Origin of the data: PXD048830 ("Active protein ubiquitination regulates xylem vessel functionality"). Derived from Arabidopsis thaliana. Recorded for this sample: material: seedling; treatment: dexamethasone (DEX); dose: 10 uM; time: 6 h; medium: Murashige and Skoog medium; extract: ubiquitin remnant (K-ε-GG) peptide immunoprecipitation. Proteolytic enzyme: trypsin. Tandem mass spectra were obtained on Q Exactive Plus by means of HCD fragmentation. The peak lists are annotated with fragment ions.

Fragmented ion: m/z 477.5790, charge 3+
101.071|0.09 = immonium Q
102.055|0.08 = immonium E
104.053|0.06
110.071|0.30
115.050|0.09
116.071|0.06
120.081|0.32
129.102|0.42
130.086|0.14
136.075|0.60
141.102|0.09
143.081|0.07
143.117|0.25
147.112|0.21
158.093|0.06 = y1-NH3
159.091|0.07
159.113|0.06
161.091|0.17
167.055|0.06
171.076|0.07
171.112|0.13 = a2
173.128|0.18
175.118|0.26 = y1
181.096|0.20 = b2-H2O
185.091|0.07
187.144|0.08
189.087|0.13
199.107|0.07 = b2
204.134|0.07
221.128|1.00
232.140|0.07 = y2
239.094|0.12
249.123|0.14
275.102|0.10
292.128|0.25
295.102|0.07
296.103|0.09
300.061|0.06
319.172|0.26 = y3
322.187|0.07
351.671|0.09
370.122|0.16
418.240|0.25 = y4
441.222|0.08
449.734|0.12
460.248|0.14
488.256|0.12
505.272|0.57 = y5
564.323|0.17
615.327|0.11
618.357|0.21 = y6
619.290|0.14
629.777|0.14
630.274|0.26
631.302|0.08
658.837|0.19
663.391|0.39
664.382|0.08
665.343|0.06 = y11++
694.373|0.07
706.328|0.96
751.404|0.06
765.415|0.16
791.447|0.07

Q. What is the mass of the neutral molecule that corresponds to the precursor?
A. Take the m/z, subtract 1.00728, multiply what remains by 3, and you get 1429.715 Da.

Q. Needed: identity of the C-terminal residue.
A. Arginine [R].

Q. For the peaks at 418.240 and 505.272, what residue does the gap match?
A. Gap: 87.032 | Match: serine (S) | Residue mass: 87.032

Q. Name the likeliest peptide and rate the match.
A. TPDEK(+114.04)QLSVSGR
Confidence: near certain
Alternatives: none in contention

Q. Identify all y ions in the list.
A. y1, y2, y3, y4, y5, y6 and y11.

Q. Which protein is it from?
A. FACT complex subunit SSRP1 (SSRP1, Q05153), residues 96 to 107.